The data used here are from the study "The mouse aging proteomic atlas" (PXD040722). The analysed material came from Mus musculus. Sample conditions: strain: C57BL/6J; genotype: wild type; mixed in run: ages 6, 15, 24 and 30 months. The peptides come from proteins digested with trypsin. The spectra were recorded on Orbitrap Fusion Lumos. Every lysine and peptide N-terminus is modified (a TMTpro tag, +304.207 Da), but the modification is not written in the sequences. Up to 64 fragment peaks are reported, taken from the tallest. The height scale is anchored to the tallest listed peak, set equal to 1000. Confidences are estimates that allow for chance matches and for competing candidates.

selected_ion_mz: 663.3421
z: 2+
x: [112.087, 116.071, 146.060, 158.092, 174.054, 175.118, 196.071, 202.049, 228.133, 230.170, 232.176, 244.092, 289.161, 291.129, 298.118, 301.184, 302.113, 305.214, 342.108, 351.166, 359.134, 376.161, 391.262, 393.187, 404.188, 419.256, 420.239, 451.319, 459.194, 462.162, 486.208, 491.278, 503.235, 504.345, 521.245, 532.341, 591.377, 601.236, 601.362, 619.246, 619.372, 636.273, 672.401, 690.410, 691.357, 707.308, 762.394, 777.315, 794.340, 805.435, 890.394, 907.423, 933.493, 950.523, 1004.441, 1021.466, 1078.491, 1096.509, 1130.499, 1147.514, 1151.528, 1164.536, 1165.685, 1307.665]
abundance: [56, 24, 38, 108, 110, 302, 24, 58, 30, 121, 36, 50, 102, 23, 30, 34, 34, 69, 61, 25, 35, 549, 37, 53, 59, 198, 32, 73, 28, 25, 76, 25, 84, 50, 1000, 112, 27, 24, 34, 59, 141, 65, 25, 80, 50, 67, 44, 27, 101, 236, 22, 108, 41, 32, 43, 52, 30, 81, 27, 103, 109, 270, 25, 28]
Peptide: NLSADQW(+31.99)R - very likely
Mods: dioxidation on W7; Monoisotopic mass: 1324.6696 Da; Precursor mass error: +0.0 ppm; Cleavages seen: 7 of 7; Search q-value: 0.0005; Protein match: Nck-associated protein 1 (Nckap1, P28660); Protein positions: 218-225; Taxon: Mus musculus; Precursor neutral mass: 1324.670 Da; Order not fixed by the main ion series: none
Matched peaks: 112.087: immonium R-NH3; 158.092: y1-NH3; 175.118: y1; 244.092: internal DQ; 305.214: intact tag; 376.161: y2-NH3; 391.262: a1; 393.187: y2; 419.256: b1; 462.162: internal DQW(+31.99); 503.235: y3-H2O; 504.345: a2; 521.245: y3; 532.341: b2; 591.377: a3; 601.362: b3-H2O; 619.246: y4-NH3; 619.372: b3; 636.273: y4; 672.401: b4-H2O; 690.410: b4; 707.308: y5; 777.315: y6-NH3; 794.340: y6; 805.435: b5; 890.394: y7-NH3; 907.423: y7; 933.493: b6